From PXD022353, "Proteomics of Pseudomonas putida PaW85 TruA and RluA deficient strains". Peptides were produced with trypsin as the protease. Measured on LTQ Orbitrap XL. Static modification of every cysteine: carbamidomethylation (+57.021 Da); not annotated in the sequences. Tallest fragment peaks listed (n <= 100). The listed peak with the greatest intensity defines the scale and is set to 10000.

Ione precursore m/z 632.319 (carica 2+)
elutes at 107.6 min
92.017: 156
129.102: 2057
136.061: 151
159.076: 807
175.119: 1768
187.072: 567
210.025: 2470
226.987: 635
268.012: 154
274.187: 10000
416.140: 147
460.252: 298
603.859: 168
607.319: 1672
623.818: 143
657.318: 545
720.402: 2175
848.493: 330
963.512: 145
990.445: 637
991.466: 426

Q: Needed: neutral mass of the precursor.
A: It is 1262.623 Da, since (m/z − 1.00728) × 2 gives that value.

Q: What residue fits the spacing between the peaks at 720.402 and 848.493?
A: Gap: 128.091 | Match: lysine (K) | Residue mass: 128.095

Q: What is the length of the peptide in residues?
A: Peptide length = 11 residues.

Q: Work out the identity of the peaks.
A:
175.119 → y1
274.187 → y2
460.252 → y4
607.319 → y5
720.402 → y6
848.493 → y7
187.072 → b2
416.140 → b4
657.318 → b6
990.445 → b9
159.076 → a2

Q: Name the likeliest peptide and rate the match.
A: DANDKLFADVR - 0.99

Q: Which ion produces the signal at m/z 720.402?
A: The signal at m/z 720.402 corresponds to y6, namely the last 6 residues (LFADVR), charge 1+.

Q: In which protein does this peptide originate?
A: Uncharacterized protein (PP_1135, Q88NS0), residues 100 to 110.

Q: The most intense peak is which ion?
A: The signal at m/z 274.187 is annotated y2: the last 2 residues (VR), charge 1+.